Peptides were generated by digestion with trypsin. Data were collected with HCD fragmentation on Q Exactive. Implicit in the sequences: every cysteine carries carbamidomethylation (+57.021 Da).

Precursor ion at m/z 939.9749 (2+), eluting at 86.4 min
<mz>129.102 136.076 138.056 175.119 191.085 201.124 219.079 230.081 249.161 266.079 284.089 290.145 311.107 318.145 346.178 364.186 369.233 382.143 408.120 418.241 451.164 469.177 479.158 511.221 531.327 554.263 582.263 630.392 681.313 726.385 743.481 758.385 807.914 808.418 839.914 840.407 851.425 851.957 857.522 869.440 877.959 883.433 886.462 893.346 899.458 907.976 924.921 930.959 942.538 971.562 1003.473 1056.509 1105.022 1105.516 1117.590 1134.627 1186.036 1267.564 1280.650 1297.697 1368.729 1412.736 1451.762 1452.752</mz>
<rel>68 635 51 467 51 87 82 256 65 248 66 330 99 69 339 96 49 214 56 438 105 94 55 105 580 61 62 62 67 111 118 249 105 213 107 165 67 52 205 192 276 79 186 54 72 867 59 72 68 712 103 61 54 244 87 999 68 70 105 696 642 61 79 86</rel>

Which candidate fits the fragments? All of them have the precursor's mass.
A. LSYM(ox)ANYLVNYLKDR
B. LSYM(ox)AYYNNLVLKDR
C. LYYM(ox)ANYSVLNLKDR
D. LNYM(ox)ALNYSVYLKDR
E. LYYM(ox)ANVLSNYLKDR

B - LSYM(ox)AYYNNLVLKDR.

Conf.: 0.99
Explained peaks:
y1 175.119
y2 290.145
y3 418.241
y4 531.327
y5 630.392
y6 743.481
y7 857.522
y8 971.562
y9 1134.627
y10 1297.697
y11 1368.729
y12++ 758.385
y13++ 839.914
y14++ 883.433
b2 201.124
b3 364.186
b4 511.221
b5 582.263
y9-NH3 1117.590
y10-NH3 1280.650
y12-CH4SO 1451.762
y12-CH4SO++ 726.385
y13-CH4SO++ 807.914
b3-H2O 346.178
a5 554.263
prec-CH4SO++ 907.976
prec-H2O++ 930.959
M(ox)A-CO internal 191.085
M(ox)A internal 219.079
YM(ox) internal 311.107
YM(ox)A internal 382.143
SYM(ox)A internal 469.177
immonium Y 136.076